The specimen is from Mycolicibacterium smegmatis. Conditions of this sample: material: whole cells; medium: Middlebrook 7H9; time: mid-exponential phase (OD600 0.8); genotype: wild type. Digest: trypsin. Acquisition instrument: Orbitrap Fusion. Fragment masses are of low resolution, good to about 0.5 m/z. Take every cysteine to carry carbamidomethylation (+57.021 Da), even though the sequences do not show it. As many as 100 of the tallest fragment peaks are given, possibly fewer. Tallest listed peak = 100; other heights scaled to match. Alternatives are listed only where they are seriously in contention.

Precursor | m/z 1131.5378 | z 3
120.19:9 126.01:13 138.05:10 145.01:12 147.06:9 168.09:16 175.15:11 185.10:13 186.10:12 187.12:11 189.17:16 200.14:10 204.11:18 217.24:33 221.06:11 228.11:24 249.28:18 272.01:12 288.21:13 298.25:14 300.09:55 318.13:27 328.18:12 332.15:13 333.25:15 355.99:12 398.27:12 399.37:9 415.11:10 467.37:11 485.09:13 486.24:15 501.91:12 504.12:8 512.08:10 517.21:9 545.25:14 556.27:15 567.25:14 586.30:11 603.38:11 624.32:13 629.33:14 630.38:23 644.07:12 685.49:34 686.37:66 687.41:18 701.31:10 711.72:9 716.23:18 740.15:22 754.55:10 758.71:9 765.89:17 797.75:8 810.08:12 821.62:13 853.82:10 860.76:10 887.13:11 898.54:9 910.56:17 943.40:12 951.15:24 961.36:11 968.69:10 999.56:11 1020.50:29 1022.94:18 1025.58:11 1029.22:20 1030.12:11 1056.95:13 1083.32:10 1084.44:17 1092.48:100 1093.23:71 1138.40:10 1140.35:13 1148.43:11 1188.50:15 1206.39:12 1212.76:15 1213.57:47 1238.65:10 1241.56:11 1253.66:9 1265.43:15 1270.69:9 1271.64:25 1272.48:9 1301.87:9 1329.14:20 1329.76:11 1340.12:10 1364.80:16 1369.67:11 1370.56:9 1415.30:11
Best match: SETFTTADDNQPSVQIQVYQGEREIASHNK 99%
Mods: none
Formula: C143H222N42O54
Calculated mass: 3391.5917 Da
Mass error: -0.0 ppm
Explained intensity: 20%
Bond coverage: 8 of 29
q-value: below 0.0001
Source protein: Chaperone protein DnaK (dnaK, A0QQC8)
Organism: Mycolicibacterium smegmatis
Order taken from the database: S1-E2, F4-D8, N10-Q11, P12-I25, A26-S27, H28-N29
Peak annotations: y1 at 147.06 | y3 at 398.27 | y5 at 556.27 | y19^2+ at 1092.48 | y21^2+ at 1213.57 | y22^2+ at 1270.69 | b2 at 217.24 | b3 at 318.13 | b3-H2O at 300.09 | a2 at 189.17 | imm(F) at 120.19